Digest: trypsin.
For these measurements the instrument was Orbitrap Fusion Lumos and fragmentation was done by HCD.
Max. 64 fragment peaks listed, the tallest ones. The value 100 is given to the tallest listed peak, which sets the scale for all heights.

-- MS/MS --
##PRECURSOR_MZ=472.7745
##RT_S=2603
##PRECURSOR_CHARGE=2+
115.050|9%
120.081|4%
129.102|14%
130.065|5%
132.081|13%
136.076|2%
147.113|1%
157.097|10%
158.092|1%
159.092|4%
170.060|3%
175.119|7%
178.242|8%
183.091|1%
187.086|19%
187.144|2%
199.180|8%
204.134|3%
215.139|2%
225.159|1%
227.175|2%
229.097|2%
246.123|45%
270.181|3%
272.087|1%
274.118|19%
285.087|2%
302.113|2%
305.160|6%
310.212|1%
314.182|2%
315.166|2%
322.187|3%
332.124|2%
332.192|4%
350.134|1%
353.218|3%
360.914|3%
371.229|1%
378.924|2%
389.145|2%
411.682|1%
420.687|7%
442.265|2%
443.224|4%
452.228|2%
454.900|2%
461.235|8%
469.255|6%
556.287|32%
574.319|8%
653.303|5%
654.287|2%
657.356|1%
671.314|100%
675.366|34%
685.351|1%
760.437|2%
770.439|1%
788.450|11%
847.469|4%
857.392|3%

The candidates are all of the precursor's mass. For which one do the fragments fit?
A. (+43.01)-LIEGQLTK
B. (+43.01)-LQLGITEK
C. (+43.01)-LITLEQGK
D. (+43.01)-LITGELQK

C
b and y ions matched to peaks: 5 for A, 3 for B, 10 for C and 7 for D.

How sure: fairly high, 90%
Peak assignments: {"a1": 129.102, "y1": 147.113, "b1": 157.097, "y2": 204.134, "b2": 270.181, "y3-H2O": 314.182, "y3-NH3": 315.166, "y3": 332.192, "b3-H2O": 353.218, "b3": 371.229, "y4-H2O": 443.224, "y4": 461.235, "y5": 574.319, "y6-H2O": 657.356, "y6": 675.366, "y7-H2O": 770.439, "y7": 788.450}